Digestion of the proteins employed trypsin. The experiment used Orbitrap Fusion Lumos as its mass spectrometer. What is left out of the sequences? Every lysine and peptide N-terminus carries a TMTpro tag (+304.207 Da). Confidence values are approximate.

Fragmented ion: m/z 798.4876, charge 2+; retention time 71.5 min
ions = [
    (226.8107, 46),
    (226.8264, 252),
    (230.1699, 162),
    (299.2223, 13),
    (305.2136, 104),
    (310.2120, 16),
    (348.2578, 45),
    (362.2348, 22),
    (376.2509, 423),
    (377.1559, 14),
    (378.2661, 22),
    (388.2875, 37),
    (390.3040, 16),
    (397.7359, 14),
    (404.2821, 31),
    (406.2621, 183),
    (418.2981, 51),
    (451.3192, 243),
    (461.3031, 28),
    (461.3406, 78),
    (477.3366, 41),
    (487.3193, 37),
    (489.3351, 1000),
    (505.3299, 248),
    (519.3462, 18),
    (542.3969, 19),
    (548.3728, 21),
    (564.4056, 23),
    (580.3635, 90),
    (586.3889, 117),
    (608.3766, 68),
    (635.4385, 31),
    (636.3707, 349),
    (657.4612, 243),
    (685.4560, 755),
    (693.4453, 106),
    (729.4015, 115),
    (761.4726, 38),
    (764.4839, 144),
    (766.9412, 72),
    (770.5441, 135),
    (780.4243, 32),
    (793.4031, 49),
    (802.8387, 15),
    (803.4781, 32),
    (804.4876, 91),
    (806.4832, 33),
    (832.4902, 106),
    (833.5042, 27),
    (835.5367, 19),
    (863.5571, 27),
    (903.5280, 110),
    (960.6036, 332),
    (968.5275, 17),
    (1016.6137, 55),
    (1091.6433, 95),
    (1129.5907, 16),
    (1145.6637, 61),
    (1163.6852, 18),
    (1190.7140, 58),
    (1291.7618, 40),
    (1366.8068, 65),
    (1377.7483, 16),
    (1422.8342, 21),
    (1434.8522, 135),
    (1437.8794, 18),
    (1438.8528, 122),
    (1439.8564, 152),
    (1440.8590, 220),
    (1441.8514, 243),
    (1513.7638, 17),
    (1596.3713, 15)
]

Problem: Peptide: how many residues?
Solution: The peptide has 9 residues.

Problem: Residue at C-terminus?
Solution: K (lysine).

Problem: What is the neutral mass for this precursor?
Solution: The m/z less the proton mass (1.00728), all multiplied by 2, is 1594.961 Da.

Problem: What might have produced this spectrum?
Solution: TVMPVALEK
Chance of being right: 99%
Not ruled out: nothing close

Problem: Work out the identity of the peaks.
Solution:
305.2136 → whole tag
378.2661 → a1
406.2621 → b1
451.3192 → y1
477.3366 → a2
487.3193 → b2-H2O
505.3299 → b2
580.3635 → y2
608.3766 → a3
636.3707 → b3
693.4453 → y3
764.4839 → y4
832.4902 → b5
863.5571 → y5
903.5280 → b6
960.6036 → y6
1016.6137 → b7
1091.6433 → y7
1145.6637 → b8
1190.7140 → y8

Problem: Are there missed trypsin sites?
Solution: Missed sites: 0.

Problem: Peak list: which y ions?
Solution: y1, y2, y3, y4, y5, y6, y7 and y8.

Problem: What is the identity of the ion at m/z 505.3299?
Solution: Ion: b2. m/z: 505.3299. Corresponds to the first 2 residues (TV), charge 1+.